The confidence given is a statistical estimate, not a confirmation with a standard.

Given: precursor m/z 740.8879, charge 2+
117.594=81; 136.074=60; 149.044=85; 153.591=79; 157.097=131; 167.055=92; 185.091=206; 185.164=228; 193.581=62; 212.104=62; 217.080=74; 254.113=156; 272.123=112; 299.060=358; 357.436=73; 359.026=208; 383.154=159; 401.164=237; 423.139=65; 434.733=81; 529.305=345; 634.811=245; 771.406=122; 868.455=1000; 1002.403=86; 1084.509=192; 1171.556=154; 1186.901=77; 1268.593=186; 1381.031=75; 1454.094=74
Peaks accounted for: 529.305 y_5; 771.406 y_7 +NQ; 868.455 y_8 +P; 434.733 y_8 2+; 1171.556 y_11 +SSE; 634.811 y_12 2+ +P; 185.164 a_2; 157.097 int(PS-CO); 185.091 int(PS); 217.080 int(SE); 254.113 int(PSS-H2O); 272.123 int(PSS); 401.164 int(PSSE)
Top hit: VLPSSEPNQPLSGR (0.90)
Mods: none; Molecular formula: C63H105N19O22; Bond coverage: 5 of 13; Taxon: Nitrospira moscoviensis; Stretches of unproven order: V1-L2, S4-E6, N8-Q9, P10-R14

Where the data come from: The material is from Nitrospira moscoviensis. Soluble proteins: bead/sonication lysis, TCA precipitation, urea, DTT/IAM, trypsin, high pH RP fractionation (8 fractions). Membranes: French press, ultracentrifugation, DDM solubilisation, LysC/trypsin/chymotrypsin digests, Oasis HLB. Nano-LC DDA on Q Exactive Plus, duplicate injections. Recorded for this sample: run type: fraction series; strain: M-1; genome: NZ_CP011801.1; material: cells; medium: NOB mineral salts medium with nitrite; setting: membrane bioreactor, steady state; extract: soluble protein fraction, high pH reversed-phase fractionated; fraction: high pH fraction 4. The proteins underwent trypsin digestion.